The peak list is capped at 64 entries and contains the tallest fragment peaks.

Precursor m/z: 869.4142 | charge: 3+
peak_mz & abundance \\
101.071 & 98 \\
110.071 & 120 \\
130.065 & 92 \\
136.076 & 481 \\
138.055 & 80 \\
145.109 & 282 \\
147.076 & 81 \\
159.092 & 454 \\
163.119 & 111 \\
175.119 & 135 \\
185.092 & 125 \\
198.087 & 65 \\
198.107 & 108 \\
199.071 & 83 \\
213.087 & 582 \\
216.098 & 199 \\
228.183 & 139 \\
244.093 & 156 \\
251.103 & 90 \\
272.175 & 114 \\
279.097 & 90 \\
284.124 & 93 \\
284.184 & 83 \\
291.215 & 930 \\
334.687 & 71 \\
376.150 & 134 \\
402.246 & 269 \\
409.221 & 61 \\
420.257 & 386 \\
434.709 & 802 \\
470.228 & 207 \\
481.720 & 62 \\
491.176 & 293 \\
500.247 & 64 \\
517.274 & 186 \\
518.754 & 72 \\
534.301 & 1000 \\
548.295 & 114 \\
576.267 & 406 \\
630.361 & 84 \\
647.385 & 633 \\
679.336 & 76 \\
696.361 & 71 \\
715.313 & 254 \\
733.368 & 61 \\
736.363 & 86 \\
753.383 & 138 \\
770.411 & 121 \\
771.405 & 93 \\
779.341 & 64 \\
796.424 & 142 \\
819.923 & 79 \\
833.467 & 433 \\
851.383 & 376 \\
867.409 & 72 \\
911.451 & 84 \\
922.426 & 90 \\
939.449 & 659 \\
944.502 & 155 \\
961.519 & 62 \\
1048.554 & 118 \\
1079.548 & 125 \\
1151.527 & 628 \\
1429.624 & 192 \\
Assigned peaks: 101.071 -> immonium Q; 136.076 -> immonium Y; 145.109 -> tag ion; 159.092 -> immonium W; 185.092 -> internal PD-28; 198.087 -> internal QS-18; 213.087 -> internal PD; 216.098 -> internal QS; 244.093 -> internal DQ; 251.103 -> internal DY-28; 279.097 -> internal DY; 284.124 -> internal DAP; 291.215 -> y1; 376.150 -> internal PDY; 402.246 -> y2-18; 420.257 -> y2; 434.709 -> b6^2; 470.228 -> b7^2; 491.176 -> internal PDYD; 517.274 -> y3-17; 518.754 -> b8^2; 534.301 -> y3; 548.295 -> b3-17; 576.267 -> b9^2; 630.361 -> y4-17; 647.385 -> y4; 679.336 -> b4-17; 696.361 -> b4; 715.313 -> b11^2; 736.363 -> b5-17; 753.383 -> b5; 779.341 -> b12^2; 833.467 -> y5; 851.383 -> b6-17; 911.451 -> a7; 922.426 -> b7-17; 939.449 -> b7; 944.502 -> y6-17; 961.519 -> y6; 1048.554 -> y7; 1151.527 -> b9; 1429.624 -> b11
Sequences that fit:
1) (+144.10)-RYTMGDAPDYDQSQWLNEK(+144.10) at M+1 | 90%
Mods: an iTRAQ 4-plex tag on the N-terminus and an iTRAQ 4-plex tag on K19 | Elemental formula: C108[13C]6H169N29[15N]2O37S | Intensity explained: 85% | Cleavages seen: 14 of 18 | Precursor neutral mass: 2605.221 Da (M+1 peak) | Residues whose order the peaks leave open: R1-M4, Y10-D11

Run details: Organism: Mus musculus. Conditions of this sample: material: sperm; itraq mix: Cmtm4 knockout and wild type. Digested with trypsin. Analysis was carried out on Q Exactive.